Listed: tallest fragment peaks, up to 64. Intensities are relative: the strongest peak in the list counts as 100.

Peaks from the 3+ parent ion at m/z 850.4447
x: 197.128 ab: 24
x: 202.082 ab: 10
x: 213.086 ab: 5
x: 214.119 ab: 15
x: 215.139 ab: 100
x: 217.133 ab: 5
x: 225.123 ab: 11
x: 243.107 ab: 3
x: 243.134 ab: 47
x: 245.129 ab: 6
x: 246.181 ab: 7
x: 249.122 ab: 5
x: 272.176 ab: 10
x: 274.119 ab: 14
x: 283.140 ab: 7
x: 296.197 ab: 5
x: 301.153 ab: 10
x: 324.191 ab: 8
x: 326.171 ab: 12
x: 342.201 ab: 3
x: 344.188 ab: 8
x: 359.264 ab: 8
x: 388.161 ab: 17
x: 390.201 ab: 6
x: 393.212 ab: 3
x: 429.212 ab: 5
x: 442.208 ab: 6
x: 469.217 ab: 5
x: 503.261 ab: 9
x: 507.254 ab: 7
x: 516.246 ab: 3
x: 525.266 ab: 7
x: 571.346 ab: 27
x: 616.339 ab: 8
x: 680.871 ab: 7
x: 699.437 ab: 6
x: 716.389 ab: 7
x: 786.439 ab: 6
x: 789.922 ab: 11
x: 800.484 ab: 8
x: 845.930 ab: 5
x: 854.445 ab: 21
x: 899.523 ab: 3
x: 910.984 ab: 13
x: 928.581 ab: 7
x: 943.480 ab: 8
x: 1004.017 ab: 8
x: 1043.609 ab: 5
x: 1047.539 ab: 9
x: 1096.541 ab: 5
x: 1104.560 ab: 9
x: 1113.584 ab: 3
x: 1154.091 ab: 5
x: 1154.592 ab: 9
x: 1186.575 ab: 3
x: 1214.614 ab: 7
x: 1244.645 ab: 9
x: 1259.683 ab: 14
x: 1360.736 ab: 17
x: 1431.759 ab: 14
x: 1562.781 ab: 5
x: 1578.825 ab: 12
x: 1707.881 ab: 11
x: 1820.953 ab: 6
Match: EIVNSWIEFATSEDKTKPDIVK, probability 99%
Mods: none
Error: +2.4 ppm
Explained intensity: 75%
Backbone bonds with an ion: 17 of 21
From protein: EF-hand domain-containing protein (DPMN_065613, A0A9D3YSH6)
Taxon: Dreissena polymorpha
Ions assigned: 246.181 = y2, 359.264 = y3, 571.346 = y5, 699.437 = y6, 800.484 = y7, 928.581 = y8, 1043.609 = y9, 1259.683 = y11, 1360.736 = y12, 680.871 = y12++, 1431.759 = y13, 716.389 = y13++, 1578.825 = y14, 789.922 = y14++, 1707.881 = y15, 854.445 = y15++, 1820.953 = y16, 910.984 = y16++, 1004.017 = y17++, 1047.539 = y18++, 1104.560 = y19++, 1154.091 = y20++, 243.134 = b2, 342.201 = b3, 845.930 = y15-NH3++, 225.123 = b2-H2O, 324.191 = b3-H2O, 525.266 = b5-H2O, 215.139 = a2, 202.082 = internal NS, 213.086 = internal PD, 214.119 = internal VN, 274.119 = internal SW, 326.171 = internal PDI, 388.161 = internal NSW, 390.201 = internal IEF, 429.212 = internal WIE, 516.246 = internal SWIE, 1154.592 = y20++ isotope

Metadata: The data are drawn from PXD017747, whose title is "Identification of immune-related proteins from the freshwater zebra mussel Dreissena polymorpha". The sample was prepared from Dreissena polymorpha. The proteins had been digested by trypsin. The experiment used Q Exactive HF as its mass spectrometer.